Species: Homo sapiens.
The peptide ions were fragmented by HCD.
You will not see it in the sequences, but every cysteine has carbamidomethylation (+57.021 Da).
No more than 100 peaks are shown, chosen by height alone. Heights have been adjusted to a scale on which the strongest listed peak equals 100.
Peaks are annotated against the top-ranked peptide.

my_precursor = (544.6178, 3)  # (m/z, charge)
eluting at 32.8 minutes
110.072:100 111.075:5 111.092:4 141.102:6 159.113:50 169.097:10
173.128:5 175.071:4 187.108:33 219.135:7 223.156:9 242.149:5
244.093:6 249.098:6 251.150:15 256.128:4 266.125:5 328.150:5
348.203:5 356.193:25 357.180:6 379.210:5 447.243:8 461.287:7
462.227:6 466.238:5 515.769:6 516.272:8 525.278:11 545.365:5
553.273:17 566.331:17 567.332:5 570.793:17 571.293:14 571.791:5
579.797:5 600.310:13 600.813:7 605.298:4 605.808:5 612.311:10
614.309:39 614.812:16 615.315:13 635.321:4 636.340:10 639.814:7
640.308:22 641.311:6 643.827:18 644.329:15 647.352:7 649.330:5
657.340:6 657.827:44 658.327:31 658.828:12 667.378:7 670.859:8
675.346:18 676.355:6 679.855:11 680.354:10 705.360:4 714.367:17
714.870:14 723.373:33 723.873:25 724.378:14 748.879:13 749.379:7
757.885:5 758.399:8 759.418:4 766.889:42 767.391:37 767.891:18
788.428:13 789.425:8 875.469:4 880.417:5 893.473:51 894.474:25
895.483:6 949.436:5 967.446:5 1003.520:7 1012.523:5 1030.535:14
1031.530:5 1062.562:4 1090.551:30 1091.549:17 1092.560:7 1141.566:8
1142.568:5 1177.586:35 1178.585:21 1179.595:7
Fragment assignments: 219.135 is y2; 356.193 is y3; 566.331 is y5; 667.378 is y6; 893.473 is y8; 447.243 is y8++; 1030.535 is y9; 515.769 is y9++; 579.797 is y10++; 636.340 is y11++; 679.855 is y12++; 723.373 is y13++; 766.889 is y14++; 187.108 is b2; 875.469 is y8-H2O; 1012.523 is y9-H2O; 1141.566 is y10-NH3; 570.793 is y10-H2O++; 670.859 is y12-H2O++; 714.367 is y13-H2O++; 757.885 is y14-H2O++; 169.097 is b2-H2O; 256.128 is b3-H2O; 159.113 is a2; 175.071 is int(SS); 223.156 is int(LH-CO); 242.149 is int(IQ); 251.150 is int(LH); 266.125 is int(QH); 328.150 is int(PET); 348.203 is int(PLH); 379.210 is int(IQH); 461.287 is int(PLHI); 466.238 is int(SIQH); 675.346 is int(PETPLH); 110.072 is imm. H; 111.075 is imm. H M+1; 516.272 is y9++ M+1; 567.332 is y5 M+1; 571.293 is y10-H2O++ M+1; 571.791 is y10-H2O++ M+2; 676.355 is int(PETPLH) M+1; 680.354 is y12++ M+1; 714.870 is y13-H2O++ M+1; 723.873 is y13++ M+1; 724.378 is y13++ M+2; 767.391 is y14++ M+1; 767.891 is y14++ M+2; 894.474 is y8 M+1; 895.483 is y8 M+2; 1031.530 is y9 M+1; 1142.568 is y10-NH3 M+1
Candidate peptides:
1) VSSSIQHPETPLHIS (confidence 0.99)
PTMs: none
Error: +0.1 ppm
Share of listed intensity explained: 58%
Bond coverage: 11 of 14
Protein's organism: Homo sapiens